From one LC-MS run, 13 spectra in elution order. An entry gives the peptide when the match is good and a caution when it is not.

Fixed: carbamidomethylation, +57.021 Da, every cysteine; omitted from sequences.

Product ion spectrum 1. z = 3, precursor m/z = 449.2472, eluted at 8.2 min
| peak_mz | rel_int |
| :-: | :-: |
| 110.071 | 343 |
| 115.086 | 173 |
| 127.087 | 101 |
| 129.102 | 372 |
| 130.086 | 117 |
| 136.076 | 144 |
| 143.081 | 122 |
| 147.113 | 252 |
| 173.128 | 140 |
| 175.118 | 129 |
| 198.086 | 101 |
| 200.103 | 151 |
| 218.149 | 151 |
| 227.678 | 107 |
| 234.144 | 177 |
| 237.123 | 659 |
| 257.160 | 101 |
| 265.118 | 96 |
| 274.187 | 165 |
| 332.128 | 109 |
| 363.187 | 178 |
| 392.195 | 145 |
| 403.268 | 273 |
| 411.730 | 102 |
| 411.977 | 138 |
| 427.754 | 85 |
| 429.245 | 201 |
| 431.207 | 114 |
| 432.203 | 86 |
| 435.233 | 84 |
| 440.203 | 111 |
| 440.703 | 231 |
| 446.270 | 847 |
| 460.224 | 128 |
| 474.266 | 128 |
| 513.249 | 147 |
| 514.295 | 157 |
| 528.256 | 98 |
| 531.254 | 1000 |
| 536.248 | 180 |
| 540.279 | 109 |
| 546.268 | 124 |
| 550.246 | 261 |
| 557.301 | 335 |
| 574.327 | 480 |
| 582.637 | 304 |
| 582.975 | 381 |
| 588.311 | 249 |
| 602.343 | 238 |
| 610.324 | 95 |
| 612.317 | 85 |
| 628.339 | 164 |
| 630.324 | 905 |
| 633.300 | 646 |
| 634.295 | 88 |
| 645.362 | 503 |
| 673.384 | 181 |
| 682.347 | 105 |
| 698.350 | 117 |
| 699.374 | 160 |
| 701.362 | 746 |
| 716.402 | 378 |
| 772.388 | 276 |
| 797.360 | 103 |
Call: KAMEAVAAQGK(carb)AK
Estimated confidence: 0.90
Formula: C56H100N18O18S
Calculated mass: 1344.7184 Da
Precursor mass error: +1.0 ppm
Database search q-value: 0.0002
Neutral mass: 1344.720 Da
Fragment matches:
b_5	531.254
b_6	630.324
y_4	446.270
b_7	701.362
y_6	645.362
y_5	574.327
y_7	716.402
y_1-H2O	129.102
y_5-NH3	557.301
b_8	772.388
y_1	147.113
y_4-NH3	429.245
internal-AA-CO	115.086
y_6-NH3	628.339
y_7-NH3	699.374
y_2	218.149
internal-AQ	200.103
b_5-H2O	513.249
b_4	460.224
internal-AA	143.081
y_1-NH3	130.086
internal-AME	332.128
b_6-H2O	612.317

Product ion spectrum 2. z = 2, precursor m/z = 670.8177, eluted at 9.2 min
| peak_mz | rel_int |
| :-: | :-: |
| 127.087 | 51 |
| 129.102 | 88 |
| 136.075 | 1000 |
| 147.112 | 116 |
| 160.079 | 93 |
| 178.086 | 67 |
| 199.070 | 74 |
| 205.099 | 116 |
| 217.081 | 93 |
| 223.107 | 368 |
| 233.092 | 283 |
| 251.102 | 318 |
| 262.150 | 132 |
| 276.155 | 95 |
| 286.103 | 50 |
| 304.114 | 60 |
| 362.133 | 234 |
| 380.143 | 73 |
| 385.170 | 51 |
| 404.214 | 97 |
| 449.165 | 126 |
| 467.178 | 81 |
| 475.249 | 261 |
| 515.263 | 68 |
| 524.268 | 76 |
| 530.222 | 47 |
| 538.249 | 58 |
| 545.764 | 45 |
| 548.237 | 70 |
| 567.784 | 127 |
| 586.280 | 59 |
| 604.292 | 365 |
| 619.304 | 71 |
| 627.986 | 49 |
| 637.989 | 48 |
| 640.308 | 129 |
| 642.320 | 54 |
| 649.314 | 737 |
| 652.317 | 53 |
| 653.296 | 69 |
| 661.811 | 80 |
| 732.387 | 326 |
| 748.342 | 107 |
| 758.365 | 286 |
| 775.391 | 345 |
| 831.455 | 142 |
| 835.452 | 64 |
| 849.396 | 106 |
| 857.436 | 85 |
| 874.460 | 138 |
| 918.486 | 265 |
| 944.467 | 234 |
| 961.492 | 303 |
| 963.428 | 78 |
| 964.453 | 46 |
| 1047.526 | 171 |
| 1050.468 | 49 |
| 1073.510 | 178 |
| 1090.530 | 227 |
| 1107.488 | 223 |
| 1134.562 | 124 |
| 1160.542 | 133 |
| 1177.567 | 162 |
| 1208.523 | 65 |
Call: YSESVK(carb)EAQEK
Estimated confidence: 0.90
Formula: C56H89N15O23
Calculated mass: 1339.6256 Da
Precursor mass error: -3.5 ppm
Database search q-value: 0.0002
Neutral mass: 1339.621 Da
Fragment matches:
imm(Y)	136.075
a_2	223.107
y_5	604.292
y_6	775.391
b_2	251.102
y_8	961.492
y_6-NH3	758.365
b_2-H2O	233.092
y_4	475.249
b_3-H2O	362.133
y_8-NH3	944.467
y_9	1090.530
y_9-NH3	1073.510
y_10	1177.567
y_7	874.460
y_10-NH3	1160.542
b_4-H2O	449.165
y_1	147.112
y_3	404.214
y_2	276.155
internal-SE	217.081
y_1-H2O	129.102
y_7-NH3	857.436
b_4	467.178
p-H2O++	661.811
internal-SE-H2O	199.070
b_3	380.143
b_5-H2O	548.237
internal-SES	304.114
y_5-H2O	586.280
internal-SES-H2O	286.103

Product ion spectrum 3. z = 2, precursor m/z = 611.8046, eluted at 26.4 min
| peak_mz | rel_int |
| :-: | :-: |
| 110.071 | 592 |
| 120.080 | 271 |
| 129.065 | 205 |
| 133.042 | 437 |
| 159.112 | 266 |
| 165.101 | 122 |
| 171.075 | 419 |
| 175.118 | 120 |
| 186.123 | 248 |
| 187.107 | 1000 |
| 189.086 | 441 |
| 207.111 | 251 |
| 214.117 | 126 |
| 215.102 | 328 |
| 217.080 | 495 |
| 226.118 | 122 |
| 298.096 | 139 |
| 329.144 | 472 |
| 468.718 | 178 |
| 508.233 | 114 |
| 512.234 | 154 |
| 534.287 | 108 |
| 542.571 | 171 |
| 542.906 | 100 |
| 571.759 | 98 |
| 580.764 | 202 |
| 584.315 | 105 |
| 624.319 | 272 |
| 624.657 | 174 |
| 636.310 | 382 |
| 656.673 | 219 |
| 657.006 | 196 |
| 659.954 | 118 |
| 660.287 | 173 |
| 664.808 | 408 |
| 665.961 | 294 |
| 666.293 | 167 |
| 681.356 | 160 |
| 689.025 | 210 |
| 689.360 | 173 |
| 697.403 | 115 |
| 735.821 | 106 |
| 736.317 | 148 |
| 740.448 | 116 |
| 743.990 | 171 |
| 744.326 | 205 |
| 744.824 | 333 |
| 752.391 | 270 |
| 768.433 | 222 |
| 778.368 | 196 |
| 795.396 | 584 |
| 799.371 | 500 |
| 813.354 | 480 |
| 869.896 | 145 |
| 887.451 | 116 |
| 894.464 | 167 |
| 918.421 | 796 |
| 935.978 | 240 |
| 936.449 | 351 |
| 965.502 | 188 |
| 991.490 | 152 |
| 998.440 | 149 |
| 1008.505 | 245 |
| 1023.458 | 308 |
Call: DVNVNFEK(carb)SK
Estimated confidence: 0.50
Competing matches: DVNVNFEKSK(carb) 0.40
The site of the modification is ambiguous.
Neutral mass: 1221.595 Da
Fragment matches (best match):
a_2	187.107
y_6	795.396
b_3	329.144
b_2	215.102
imm(F)	120.080
y_8	1008.505
y_6-NH3	778.368
y_7	894.464
y_5	681.356
y_4	534.287

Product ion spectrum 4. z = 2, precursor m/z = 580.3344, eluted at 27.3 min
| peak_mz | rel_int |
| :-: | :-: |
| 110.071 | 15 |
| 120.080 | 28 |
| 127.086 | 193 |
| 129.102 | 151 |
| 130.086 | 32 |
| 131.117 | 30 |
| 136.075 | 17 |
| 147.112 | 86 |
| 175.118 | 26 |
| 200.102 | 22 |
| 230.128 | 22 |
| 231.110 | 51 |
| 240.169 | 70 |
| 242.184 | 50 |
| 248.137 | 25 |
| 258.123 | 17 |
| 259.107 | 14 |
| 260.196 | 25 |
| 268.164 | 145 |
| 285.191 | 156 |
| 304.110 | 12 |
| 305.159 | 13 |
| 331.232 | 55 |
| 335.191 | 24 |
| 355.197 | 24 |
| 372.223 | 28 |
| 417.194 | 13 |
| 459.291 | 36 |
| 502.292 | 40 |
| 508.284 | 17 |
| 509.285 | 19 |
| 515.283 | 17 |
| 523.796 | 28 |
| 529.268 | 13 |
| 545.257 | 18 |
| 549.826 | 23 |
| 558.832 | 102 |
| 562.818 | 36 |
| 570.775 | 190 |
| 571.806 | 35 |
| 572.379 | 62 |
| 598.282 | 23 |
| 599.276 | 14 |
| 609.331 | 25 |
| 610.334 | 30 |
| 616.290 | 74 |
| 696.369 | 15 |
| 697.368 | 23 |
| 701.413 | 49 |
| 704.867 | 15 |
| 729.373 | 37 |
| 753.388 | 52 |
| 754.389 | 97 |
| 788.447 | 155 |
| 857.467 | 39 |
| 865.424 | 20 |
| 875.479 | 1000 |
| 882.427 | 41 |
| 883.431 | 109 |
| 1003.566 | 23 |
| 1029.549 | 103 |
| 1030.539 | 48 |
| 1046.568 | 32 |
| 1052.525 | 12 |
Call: LK(carb)SSELQAIK
Estimated confidence: 0.90
Formula: C50H90N14O17
Calculated mass: 1158.6608 Da
Precursor mass error: -5.7 ppm
Neutral mass: 1158.654 Da
Fragment matches:
y_8	875.479
b_2	285.191
y_7	788.447
y_1-H2O	129.102
b_2-NH3	268.164
y_9-NH3	1029.549
y_1	147.112
y_5	572.379
y_3	331.232
y_2-H2O	242.184
y_6	701.413
y_8-H2O	857.467
y_4	459.291
y_1-NH3	130.086
y_9	1046.568
y_9++	523.796
b_3	372.223
y_2	260.196
b_3-NH3	355.197
internal-QA	200.102
y_9-NH3++	515.283
internal-SSEL	417.194
internal-SSE	304.110

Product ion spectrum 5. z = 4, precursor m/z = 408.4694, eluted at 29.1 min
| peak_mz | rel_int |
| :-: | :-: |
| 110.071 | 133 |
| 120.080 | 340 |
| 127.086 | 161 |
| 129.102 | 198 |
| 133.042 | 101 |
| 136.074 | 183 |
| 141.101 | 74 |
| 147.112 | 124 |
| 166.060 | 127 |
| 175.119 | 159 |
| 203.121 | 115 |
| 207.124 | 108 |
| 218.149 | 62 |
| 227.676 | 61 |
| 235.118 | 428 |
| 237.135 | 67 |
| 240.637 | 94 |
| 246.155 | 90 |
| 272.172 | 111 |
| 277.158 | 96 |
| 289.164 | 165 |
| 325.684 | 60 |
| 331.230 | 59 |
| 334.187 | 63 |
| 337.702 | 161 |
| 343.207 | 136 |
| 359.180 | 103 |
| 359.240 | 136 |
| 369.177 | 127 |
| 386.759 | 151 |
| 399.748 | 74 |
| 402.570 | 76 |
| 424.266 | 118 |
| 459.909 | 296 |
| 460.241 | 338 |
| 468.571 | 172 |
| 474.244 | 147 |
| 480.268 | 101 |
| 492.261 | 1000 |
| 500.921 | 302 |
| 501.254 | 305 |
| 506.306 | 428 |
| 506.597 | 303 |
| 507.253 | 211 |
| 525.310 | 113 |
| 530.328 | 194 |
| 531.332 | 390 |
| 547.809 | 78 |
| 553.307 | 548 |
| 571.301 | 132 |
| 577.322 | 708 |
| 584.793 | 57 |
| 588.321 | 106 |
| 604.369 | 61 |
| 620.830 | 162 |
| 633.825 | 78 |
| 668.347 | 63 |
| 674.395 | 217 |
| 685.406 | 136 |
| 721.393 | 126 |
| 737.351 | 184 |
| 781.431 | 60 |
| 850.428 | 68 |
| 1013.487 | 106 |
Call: unknown
Neutral mass: 1629.848 Da

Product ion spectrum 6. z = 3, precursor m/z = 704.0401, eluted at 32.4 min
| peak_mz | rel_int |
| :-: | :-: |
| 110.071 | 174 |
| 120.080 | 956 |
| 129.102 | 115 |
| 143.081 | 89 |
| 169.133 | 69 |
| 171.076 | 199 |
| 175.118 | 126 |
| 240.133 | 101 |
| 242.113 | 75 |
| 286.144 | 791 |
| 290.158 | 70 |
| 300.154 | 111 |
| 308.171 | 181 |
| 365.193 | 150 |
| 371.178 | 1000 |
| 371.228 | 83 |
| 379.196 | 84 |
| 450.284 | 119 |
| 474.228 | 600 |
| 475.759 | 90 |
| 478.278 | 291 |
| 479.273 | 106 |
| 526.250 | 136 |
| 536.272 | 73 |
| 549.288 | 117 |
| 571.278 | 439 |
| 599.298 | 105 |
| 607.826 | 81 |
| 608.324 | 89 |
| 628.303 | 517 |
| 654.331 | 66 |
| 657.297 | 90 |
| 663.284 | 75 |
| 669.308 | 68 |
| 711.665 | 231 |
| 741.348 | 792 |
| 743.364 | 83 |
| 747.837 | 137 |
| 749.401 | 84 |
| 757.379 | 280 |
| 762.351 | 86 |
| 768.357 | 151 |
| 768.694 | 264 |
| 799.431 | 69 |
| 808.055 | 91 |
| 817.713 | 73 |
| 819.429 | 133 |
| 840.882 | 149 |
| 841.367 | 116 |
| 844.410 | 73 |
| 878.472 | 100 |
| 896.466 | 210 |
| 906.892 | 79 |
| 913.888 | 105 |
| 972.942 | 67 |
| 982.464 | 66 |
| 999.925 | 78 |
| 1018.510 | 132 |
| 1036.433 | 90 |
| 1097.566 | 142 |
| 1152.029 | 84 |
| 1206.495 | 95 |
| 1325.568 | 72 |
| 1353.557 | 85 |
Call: EKLPGELEPVQATQNKTGK(carb)
Estimated confidence: 0.30
Competing matches: EKLPGELEPVQATQNK(carb)TGK 0.10
The site of the modification is ambiguous.
Neutral mass: 2109.098 Da
Fragment matches (best match):
b_8	896.466
y_7	819.429
b_2-H2O	240.133
y_11++ M+1	608.324
b_3	371.228
y_11++	607.826

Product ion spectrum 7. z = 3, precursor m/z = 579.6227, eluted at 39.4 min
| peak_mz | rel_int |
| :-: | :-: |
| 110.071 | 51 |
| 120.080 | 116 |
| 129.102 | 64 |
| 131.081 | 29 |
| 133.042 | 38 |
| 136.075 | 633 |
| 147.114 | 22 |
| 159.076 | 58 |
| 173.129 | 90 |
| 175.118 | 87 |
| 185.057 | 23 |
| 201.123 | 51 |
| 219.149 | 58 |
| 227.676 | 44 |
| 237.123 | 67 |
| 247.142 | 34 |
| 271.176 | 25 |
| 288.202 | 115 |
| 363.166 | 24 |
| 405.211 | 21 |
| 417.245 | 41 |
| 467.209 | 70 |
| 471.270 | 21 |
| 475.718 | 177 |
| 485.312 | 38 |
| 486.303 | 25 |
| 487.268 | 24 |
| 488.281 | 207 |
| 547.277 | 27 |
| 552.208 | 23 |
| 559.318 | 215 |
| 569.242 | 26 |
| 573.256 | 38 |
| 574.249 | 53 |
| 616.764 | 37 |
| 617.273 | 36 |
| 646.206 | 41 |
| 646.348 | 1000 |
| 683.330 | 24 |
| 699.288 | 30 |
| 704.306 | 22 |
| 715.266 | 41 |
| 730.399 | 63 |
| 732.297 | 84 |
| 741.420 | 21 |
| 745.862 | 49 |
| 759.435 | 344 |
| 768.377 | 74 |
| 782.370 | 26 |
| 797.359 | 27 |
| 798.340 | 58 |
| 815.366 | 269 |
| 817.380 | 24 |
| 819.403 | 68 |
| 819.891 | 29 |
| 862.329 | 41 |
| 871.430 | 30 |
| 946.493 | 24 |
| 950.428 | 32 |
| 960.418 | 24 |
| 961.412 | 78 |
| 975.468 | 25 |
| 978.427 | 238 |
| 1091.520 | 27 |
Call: VFD(-h2o)KDGNGYISAAELR
Estimated confidence: 0.45
Competing matches: VFDKD(-h2o)GNGYISAAELR 0.45
The site of the modification is ambiguous.
Neutral mass: 1735.846 Da
Fragment matches (best match):
y_6	646.348
imm(Y)	136.075
y_7	759.435
b_8	815.366
b_9	978.427
y_5	559.318
y_4	488.281
imm(F)	120.080
y_2	288.202
internal-IS-CO	173.129
y_1	175.118
b_9-NH3	961.412
y_15++	819.403
a_2	219.149
internal-SA	159.076
b_8-NH3	798.340
internal-IS	201.123
y_14++	745.862
y_3	417.245
b_2	247.142
a_9	950.428
internal-SA-CO	131.081
y_10++	547.277
b_10	1091.520
b_8-H2O	797.359
y_2-NH3	271.176
b_9-H2O	960.418
y_7-H2O	741.420

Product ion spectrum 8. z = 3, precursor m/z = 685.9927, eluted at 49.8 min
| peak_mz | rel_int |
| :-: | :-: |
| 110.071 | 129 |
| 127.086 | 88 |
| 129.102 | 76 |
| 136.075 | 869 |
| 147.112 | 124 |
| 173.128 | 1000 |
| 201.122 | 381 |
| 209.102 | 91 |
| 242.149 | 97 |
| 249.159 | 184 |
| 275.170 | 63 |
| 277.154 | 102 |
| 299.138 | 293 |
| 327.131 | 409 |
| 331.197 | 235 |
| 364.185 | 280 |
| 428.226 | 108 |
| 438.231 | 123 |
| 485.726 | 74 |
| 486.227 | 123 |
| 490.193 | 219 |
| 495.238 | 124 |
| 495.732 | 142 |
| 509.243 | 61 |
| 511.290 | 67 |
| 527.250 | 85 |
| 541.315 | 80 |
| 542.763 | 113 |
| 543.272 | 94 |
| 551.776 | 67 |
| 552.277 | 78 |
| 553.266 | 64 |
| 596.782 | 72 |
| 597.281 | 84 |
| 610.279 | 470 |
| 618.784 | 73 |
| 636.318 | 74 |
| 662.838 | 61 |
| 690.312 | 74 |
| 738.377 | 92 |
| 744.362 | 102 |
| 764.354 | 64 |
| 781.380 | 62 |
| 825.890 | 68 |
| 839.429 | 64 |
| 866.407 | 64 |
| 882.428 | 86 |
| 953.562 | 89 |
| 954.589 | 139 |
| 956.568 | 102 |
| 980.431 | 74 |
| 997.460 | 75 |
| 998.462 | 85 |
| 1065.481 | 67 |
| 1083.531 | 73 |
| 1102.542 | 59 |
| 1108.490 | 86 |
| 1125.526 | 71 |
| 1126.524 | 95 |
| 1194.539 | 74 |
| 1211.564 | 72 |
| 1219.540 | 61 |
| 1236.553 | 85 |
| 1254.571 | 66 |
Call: SLYYYIQQDTK(carb)GDYQK
Estimated confidence: 0.90
Formula: C93H134N22O31
Calculated mass: 2054.9585 Da
Precursor mass error: -1.1 ppm
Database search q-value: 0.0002
Neutral mass: 2054.956 Da
Fragment matches:
a_2	173.128
imm(Y)	136.075
y_5	610.279
internal-YY	327.131
b_2	201.122
internal-YY-CO	299.138
b_3	364.185
internal-YYY	490.193
internal-LY-CO	249.159
y_1	147.112
y_3	438.231
internal-LY	277.154
internal-IQ	242.149
y_9 M+1	1126.524
y_7	882.428
y_9-NH3	1108.490
y_8 M+1	998.462
b_4	527.250
y_10-NH3	1236.553
y_1-H2O	129.102
y_8	997.460
b_5	690.312
y_8-NH3	980.431
y_10-NH3++	618.784
y_9	1125.526
y_6-NH3	764.354
y_4	553.266
y_2	275.170
y_6	781.380
b_4-H2O	509.243

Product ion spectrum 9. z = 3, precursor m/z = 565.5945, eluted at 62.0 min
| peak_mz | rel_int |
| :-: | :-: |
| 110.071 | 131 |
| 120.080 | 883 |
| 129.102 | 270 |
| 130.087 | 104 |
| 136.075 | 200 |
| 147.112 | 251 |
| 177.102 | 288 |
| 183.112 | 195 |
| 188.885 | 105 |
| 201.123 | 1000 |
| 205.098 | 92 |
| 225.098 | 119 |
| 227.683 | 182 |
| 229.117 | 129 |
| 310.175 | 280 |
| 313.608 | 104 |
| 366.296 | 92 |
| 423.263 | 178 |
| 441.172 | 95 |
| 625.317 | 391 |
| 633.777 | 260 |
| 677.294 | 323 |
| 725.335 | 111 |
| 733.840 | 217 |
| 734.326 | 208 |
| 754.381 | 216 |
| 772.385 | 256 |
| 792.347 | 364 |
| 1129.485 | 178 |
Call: DLISHD(-h2o)EMFSDIYK
Estimated confidence: 0.55
Competing matches: DLISHDE(-h2o)MFSDIYK 0.30
The site of the modification is ambiguous.
Neutral mass: 1693.762 Da
Fragment matches (best match):
a_2	201.123
imm(F)	120.080
y_5	625.317
b_7	792.347
y_11++	677.294
y_2	310.175
y_1-H2O	129.102
y_10++	633.777
y_6	772.385
y_1	147.112
y_6-H2O	754.381
imm(Y)	136.075
y_3	423.263
y_9	1129.485
imm(H)	110.071
b_2	229.117
internal-SH	225.098
y_1-NH3	130.087

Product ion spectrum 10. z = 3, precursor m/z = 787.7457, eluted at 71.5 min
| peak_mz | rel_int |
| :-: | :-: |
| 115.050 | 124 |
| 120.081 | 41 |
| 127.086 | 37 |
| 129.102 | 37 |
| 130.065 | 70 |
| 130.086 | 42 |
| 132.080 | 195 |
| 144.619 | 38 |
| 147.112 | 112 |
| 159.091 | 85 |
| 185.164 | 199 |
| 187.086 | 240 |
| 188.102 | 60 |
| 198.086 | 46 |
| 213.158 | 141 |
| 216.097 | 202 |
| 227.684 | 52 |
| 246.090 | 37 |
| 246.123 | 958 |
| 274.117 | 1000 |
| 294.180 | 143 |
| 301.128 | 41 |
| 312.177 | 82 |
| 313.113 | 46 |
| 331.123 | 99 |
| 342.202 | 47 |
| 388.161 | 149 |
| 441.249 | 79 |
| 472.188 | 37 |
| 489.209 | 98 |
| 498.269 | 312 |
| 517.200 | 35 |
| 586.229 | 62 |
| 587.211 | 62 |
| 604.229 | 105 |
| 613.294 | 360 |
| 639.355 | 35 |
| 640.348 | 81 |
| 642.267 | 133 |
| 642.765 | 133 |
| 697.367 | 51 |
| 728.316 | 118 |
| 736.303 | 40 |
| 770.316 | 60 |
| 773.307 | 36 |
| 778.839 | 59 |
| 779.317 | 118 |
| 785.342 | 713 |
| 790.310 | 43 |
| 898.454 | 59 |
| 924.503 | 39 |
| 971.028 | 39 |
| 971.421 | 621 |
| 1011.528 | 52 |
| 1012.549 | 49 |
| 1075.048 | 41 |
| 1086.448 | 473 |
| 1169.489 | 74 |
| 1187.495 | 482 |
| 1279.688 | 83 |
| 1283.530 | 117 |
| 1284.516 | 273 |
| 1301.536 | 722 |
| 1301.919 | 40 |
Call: VLEEANQAINPK(carb)LMQLVDHR
Estimated confidence: 0.35
Neutral mass: 2360.215 Da
Fragment matches:
a_2	185.164
b_2	213.158
y_10	1279.688
y_2	312.177
y_10++	640.348
y_7	898.454
y_8	1011.528
y_11++	697.367
b_3	342.202
y_18++	1075.048
y_5	639.355

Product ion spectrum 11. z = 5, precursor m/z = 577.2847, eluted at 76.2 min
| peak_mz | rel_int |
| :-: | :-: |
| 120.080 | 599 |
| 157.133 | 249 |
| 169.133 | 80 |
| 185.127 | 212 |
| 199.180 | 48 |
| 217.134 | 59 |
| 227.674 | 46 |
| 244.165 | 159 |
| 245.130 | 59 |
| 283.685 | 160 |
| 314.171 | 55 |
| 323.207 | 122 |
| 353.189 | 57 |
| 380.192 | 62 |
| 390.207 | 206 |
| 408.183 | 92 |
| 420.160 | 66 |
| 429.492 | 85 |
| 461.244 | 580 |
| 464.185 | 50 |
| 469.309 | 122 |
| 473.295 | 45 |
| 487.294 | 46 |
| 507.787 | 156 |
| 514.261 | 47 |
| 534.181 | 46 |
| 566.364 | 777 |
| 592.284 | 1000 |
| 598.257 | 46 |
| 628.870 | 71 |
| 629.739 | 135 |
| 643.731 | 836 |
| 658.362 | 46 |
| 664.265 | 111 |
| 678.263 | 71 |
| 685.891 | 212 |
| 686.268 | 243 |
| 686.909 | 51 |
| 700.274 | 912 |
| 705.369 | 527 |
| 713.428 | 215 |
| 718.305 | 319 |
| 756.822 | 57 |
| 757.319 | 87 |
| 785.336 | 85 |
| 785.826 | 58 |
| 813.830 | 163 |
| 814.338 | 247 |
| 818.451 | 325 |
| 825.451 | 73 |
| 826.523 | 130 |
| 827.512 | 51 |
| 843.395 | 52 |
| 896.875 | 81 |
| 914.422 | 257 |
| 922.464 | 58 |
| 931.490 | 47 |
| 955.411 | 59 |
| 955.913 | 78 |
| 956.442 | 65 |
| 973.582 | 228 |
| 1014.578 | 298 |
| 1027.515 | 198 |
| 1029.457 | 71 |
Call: THTCPPCPAPELLGGPSVFLFPPKPK with a calcium ion in place of two protons (+37.947 Da) (unlocalised)
Estimated confidence: 0.40
Neutral mass: 2881.387 Da
Fragment matches:
b_12++	700.274
b_11++	643.731
y_5	566.364
imm(F)	120.080
b_15++ M+1	814.338
y_8	973.582
y_6	713.428
y_13++	685.891
b_15++	813.830
y_5++	283.685
y_2	244.165
y_7	826.523
internal-PPK	323.207
y_4	469.309
b_13++ M+1	757.319
b_17-H2O++	896.875
b_18++ M+1	955.913
y_11++	628.870
b_18++	955.411
b_13++	756.822
y_8++	487.294

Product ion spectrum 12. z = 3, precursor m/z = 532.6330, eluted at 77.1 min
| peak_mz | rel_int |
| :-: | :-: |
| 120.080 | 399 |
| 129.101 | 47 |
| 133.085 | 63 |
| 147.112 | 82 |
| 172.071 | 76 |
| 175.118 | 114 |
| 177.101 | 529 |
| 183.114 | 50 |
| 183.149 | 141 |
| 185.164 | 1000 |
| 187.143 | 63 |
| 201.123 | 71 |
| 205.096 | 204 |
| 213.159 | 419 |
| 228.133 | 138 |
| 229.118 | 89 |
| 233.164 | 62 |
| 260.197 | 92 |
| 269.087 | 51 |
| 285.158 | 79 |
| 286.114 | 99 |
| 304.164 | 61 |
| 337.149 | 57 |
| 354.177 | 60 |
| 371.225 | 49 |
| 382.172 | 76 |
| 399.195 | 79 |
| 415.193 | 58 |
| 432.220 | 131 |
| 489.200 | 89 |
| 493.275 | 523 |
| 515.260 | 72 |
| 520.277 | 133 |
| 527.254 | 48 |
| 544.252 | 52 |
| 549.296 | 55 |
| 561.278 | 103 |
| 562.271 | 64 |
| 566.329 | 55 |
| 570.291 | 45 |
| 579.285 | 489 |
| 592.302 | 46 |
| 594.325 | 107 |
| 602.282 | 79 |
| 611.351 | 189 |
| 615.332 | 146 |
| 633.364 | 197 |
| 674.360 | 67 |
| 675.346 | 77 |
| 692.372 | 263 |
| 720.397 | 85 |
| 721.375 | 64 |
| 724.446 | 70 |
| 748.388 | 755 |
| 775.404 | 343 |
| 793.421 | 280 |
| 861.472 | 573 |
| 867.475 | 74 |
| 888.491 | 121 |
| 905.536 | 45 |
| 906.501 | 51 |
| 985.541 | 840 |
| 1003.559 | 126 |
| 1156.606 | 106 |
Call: no peptide assigned
Neutral mass: 1594.877 Da

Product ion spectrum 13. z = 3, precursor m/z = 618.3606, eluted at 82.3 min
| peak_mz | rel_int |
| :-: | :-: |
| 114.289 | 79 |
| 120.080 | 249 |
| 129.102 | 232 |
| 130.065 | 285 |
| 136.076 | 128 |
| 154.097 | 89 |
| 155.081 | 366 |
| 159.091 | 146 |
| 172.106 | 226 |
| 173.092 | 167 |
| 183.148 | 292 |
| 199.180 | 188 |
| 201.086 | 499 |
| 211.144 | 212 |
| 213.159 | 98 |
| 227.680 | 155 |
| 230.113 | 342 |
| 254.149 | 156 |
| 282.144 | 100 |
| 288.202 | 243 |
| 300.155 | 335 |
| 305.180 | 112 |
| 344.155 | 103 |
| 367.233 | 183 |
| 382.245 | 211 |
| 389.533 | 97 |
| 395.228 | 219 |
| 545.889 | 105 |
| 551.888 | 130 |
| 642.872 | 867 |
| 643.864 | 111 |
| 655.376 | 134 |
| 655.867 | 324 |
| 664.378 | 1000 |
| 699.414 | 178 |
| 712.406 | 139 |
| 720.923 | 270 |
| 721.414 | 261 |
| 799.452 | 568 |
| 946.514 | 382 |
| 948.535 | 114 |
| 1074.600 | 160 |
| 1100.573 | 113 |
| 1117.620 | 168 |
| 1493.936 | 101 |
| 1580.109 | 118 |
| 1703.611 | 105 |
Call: EAVILPIK(carb)FPHLFTGK
Estimated confidence: 0.90
Formula: C90H141N21O21
Calculated mass: 1852.0611 Da
Precursor mass error: -0.6 ppm
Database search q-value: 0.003
Neutral mass: 1852.060 Da
Fragment matches:
y_11++	664.378
y_7	799.452
b_2	201.086
y_8	946.514
b_3	300.155
y_11-NH3++	655.867
internal-LP-CO	183.148
y_12++	720.923
imm(F)	120.080
y_1-H2O	129.102
b_4-H2O	395.228
internal-LP	211.144
internal-PIK(carb)	382.245
y_9	1117.620
a_2	173.092
y_12-NH3++	712.406
y_11-H2O++	655.376
y_9-NH3	1100.573
y_3	305.180
b_3-H2O	282.144
internal-VI	213.159

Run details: Species of origin: Homo sapiens. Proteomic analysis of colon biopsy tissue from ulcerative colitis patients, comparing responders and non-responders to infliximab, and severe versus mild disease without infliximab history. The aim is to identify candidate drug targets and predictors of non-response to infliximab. Proteins were digested with trypsin. Tandem mass spectra were obtained on Orbitrap Exploris 480 by means of HCD fragmentation.